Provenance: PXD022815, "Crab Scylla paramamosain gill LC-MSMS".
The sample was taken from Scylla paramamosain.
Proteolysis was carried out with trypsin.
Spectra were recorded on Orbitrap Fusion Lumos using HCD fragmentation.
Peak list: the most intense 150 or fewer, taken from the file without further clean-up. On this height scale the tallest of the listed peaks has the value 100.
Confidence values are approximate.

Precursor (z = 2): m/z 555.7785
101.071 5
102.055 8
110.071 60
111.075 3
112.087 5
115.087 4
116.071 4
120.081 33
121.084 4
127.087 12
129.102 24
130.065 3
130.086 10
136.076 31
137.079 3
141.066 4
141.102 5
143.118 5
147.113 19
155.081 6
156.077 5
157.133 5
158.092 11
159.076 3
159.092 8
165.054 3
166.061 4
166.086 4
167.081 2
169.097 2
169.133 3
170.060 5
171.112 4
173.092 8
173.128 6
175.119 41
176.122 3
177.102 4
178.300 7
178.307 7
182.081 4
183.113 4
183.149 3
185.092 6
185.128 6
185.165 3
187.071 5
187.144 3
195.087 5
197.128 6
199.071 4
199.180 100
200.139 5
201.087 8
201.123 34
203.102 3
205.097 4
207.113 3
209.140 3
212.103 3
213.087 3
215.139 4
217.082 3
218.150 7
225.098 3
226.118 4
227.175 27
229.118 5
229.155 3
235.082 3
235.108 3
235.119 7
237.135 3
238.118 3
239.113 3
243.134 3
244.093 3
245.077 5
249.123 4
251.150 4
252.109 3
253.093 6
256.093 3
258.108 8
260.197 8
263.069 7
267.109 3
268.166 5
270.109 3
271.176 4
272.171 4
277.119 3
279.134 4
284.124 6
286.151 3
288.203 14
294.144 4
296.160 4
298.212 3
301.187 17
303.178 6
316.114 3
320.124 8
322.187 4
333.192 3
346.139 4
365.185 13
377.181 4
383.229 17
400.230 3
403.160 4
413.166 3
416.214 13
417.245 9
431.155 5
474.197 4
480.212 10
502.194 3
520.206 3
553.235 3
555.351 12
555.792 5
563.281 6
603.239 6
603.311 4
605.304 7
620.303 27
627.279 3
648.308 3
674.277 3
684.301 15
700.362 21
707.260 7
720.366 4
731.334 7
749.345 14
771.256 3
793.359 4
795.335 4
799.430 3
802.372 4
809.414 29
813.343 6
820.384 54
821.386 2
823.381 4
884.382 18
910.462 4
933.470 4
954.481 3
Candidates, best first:
- LIAEGFDM[Oxidation]AK	0.99
Mods: oxidation on M8
Chemical formula: C49H79N11O16S
Calculated mass: 1109.5427 Da
Explained intensity: 41%
Bonds covered: 8 of 9
Precursor neutral mass: 1109.542 Da
Residues whose order the peaks leave open: none
Marked peaks: 102.055 (imm. E), 120.081 (imm. F), 121.084 (imm. F 13C), 129.102 (y1-H2O), 130.086 (y1-NH3), 147.113 (y1), 199.180 (a2), 200.139 (y2-H2O), 201.123 (y2-NH3), 218.150 (y2), 227.175 (b2), 258.108 (int(AEG)), 298.212 (b3), 301.187 (y3-CH4SO), 320.124 (int(GFD)), 365.185 (y3), 416.214 (y4-CH4SO), 480.212 (y4), 563.281 (y5-CH4SO), 620.303 (y6-CH4SO), 627.279 (y5), 684.301 (y6), 749.345 (y7-CH4SO), 795.335 (y7-H2O), 813.343 (y7), 820.384 (y8-CH4SO), 821.386 (y8-CH4SO 13C), 884.382 (y8), 933.470 (y9-CH4SO)